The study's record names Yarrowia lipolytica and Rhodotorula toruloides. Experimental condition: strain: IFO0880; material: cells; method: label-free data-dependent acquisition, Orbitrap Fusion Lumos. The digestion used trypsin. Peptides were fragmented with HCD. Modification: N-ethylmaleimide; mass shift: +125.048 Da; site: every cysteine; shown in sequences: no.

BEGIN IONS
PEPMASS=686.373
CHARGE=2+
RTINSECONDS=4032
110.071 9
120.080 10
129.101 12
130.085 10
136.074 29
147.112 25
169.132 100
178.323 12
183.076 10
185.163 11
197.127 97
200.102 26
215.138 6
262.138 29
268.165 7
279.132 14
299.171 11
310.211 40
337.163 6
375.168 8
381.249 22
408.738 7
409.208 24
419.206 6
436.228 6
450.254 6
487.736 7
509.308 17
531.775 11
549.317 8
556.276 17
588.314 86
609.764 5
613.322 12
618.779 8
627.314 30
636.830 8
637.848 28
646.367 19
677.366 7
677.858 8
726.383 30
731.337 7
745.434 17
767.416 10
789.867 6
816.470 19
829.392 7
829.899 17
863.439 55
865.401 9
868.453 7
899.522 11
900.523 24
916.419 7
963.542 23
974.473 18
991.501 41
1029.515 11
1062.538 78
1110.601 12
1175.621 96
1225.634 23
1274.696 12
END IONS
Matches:
1. PVLAQHVAFFDK [confident, 99%]
Chemical formula: C66H98N16O16
Matched intensity: 80%
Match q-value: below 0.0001
Cleavage: one end was not made by the enzyme
Order not fixed by the main ion series: none
Fragment assignments: 110.071 H immonium, 120.080 F immonium, 129.101 y1-H2O, 130.085 y1-NH3, 147.112 y1, 169.132 a2, 197.127 b2, 200.102 internal AQ, 262.138 y2, 310.211 b3, 337.163 internal AQH, 381.249 b4, 408.738 b8^2, 409.208 y3, 436.228 internal AQHV, 487.736 y8-NH3^2, 509.308 b5, 531.775 y9^2, 556.276 y4, 588.314 y10^2, 613.322 b11^2, 627.314 y5, 637.848 y11^2, 646.367 b6, 677.366 precursor-H2O^2, 677.858 precursor-NH3^2, 726.383 y6, 745.434 b7, 816.470 b8, 863.439 y7, 963.542 b9, 974.473 y8-NH3, 991.501 y8, 1062.538 y9, 1110.601 b10, 1175.621 y10, 1225.634 b11, 1274.696 y11